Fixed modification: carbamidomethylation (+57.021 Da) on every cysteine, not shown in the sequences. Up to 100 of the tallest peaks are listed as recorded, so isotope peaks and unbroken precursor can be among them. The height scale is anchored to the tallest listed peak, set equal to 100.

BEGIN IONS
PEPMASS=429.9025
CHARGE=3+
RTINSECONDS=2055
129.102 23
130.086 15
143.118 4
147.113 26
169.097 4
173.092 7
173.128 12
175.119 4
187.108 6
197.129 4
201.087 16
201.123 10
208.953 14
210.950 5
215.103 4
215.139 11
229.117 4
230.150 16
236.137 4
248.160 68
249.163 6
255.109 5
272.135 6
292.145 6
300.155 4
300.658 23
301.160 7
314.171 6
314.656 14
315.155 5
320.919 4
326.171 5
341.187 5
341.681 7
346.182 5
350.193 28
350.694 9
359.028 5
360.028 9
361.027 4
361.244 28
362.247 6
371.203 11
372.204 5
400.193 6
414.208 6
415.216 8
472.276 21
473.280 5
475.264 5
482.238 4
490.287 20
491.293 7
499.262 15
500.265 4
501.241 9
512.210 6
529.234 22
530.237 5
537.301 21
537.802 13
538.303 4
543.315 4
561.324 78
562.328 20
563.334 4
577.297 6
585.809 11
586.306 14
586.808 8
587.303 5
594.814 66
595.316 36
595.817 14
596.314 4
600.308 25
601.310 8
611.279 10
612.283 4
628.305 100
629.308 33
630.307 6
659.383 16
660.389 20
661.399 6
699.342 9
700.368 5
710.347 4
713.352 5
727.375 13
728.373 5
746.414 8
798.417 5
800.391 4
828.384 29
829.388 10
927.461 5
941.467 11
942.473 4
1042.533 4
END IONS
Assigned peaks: 147.113 y1 +K | 248.160 y2 +T | 361.244 y3 +I | 490.287 y4 +E | 561.324 y5 +A | 660.389 y6 +V | 537.301 y9++ +RQE | 594.814 y10++ +D | 215.103 b2 +VD | 371.203 b3 +R | 499.262 b4 +Q | 628.305 b5 +E | 314.656 b5++ | 727.375 b6 +V | 798.417 b7 +A | 927.461 b8 +E | 129.102 y1-H2O | 130.086 y1-NH3 | 230.150 y2-H2O | 472.276 y4-H2O | 543.315 y5-H2O | 585.809 y10-H2O++ | 586.306 y10-NH3++ | 482.238 b4-NH3 | 611.279 b5-NH3 | 710.347 b6-NH3 | 187.108 a2 | 600.308 a5 | 173.092 internal AE-CO | 197.129 internal IT-H2O | 201.087 internal AE | 201.123 internal EV-CO | 215.139 internal IT | 229.117 internal EV | 272.135 internal DR | 300.155 internal EVA | 314.171 internal AEI | 400.193 internal DRQ | 414.208 internal RQE | 415.216 internal AEIT | 529.234 internal DRQE | 249.163 y2 isotope | 315.155 b5++ isotope | 362.247 y3 isotope | 372.204 b3 isotope | 473.280 y4-H2O isotope | 491.293 y4 isotope | 500.265 b4 isotope | 530.237 internal DRQE isotope | 537.802 y9++ isotope | 538.303 y9++ 2nd isotope | 562.328 y5 isotope | 563.334 y5 2nd isotope | 586.808 y10-NH3++ isotope | 595.316 y10++ isotope | 595.817 y10++ 2nd isotope | 596.314 y10++ 3rd isotope | 601.310 a5 isotope | 612.283 b5-NH3 isotope | 629.308 b5 isotope | 630.307 b5 2nd isotope | 728.373 b6 isotope
Assignment: VDRQEVAEITK, secure, 99%
PTMs: none
Formula: C54H94N16O20
Calculated monoisotopic mass: 1286.6830 Da
Explained intensity: 75%
Protein match: Telethonin (TCAP, O15273)
Species: Homo sapiens
Observed mass: 1286.686 Da

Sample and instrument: The sample analysed here came from Homo sapiens. Fragmentation type: HCD.